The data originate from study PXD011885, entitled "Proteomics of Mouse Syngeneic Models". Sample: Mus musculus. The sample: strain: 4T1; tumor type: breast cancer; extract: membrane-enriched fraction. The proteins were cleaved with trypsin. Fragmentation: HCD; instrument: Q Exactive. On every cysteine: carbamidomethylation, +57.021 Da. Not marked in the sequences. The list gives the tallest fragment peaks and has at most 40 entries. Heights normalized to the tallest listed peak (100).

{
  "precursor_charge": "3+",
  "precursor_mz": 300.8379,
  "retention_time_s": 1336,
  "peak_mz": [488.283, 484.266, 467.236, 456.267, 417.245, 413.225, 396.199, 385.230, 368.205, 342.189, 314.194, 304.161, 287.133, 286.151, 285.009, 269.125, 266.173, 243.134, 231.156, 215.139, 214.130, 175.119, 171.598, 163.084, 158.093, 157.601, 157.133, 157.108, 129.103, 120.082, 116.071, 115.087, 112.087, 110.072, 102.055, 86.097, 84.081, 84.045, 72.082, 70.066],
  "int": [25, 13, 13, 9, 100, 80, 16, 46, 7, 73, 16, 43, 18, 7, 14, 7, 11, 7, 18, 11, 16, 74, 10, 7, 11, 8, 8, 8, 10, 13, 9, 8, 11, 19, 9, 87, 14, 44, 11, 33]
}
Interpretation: RGQAALER 0.90
Modifications: none
Theoretical neutral mass: 899.4937 Da
Mass error: -2.0 ppm
Bond coverage: 6 of 7
Residues the ladder does not order: R1-G2
Fragment matches: immonium E-H2O = 84.045 | immonium L/I = 86.097 | immonium E = 102.055 | immonium R-NH3 = 112.087 | y1-H2O = 157.108 | y1-NH3 = 158.093 | b3-NH3++ = 163.084 | b3++ = 171.598 | y1 = 175.119 | b2 = 214.130 | internal LE-CO = 215.139 | internal LE = 243.134 | y2-H2O = 286.151 | y2-NH3 = 287.133 | y2 = 304.161 | a3 = 314.194 | b3 = 342.189 | a4 = 385.230 | b4-NH3 = 396.199 | b4 = 413.225 | y3 = 417.245 | a5 = 456.267 | b5-NH3 = 467.236 | b5 = 484.266 | y4 = 488.283